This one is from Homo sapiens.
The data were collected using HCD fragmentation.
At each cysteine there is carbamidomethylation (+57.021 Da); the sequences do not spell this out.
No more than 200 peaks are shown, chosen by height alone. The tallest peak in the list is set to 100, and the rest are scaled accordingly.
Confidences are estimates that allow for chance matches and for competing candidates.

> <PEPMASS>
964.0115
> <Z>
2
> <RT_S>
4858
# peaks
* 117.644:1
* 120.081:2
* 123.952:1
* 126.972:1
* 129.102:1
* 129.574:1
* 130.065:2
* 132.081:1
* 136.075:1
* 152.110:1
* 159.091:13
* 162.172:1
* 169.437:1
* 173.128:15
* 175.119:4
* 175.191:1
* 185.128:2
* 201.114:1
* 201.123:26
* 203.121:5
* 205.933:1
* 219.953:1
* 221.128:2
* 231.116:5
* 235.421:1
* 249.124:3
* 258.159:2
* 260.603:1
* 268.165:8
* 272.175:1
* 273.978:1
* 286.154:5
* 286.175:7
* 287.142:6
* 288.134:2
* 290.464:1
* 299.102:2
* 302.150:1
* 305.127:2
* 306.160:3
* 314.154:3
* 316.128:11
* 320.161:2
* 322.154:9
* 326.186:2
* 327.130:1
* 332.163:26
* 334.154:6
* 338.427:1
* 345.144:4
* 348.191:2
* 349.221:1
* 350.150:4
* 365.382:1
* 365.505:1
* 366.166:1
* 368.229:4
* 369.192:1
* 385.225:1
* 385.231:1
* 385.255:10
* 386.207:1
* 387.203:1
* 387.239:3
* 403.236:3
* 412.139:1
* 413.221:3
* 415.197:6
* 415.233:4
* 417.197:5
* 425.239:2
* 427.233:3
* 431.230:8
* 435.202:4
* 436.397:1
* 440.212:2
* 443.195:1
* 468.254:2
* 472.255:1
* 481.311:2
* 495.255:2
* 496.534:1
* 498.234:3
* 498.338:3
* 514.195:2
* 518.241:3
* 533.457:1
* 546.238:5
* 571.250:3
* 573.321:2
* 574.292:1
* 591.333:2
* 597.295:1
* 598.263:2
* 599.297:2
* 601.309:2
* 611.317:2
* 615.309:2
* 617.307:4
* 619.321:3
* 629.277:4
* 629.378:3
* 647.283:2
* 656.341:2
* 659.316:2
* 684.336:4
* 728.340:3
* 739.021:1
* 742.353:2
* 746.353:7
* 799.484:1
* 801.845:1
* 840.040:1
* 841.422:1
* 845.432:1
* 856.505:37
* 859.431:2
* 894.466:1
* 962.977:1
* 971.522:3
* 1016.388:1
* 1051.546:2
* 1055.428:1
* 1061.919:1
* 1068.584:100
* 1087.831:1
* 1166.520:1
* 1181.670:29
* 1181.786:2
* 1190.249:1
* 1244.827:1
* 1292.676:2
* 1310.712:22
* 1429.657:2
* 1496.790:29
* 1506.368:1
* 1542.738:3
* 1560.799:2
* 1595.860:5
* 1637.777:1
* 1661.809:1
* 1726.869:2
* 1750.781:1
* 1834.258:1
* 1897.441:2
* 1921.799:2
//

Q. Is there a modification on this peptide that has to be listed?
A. No.

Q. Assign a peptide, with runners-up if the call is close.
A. TVMVWEIPDGGLMLPLR
Estimated confidence: near certain

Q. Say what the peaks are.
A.
Imm-W: 159.091
a2: 173.128
y1: 175.119
b2: 201.123
internal VM-CO: 203.121
internal VM: 231.116
internal VW-CO: 258.159
internal VW: 286.154
internal WE-CO: 288.134
internal GLM: 302.150
b3-H2O: 314.154
internal WE: 316.128
internal PDGG: 327.130
b3: 332.163
y3-NH3: 368.229
y3: 385.255
a4: 403.236
b4-H2O: 413.221
internal VWE: 415.197
internal GLML: 415.233
internal MVW: 417.197
b4: 431.230
internal PDGGL: 440.212
y4-NH3: 481.311
y4: 498.338
internal MVWE: 546.238
internal PDGGLM: 571.250
y11^2: 591.333
b5-H2O: 599.297
b5: 617.307
y5: 629.378
b6-H2O: 728.340
b6: 746.353
y7: 799.484
b7-H2O: 841.422
y8: 856.505
b7: 859.431
y9: 971.522
y10: 1068.584
y11: 1181.670
y12: 1310.712
y13: 1496.790
y14: 1595.860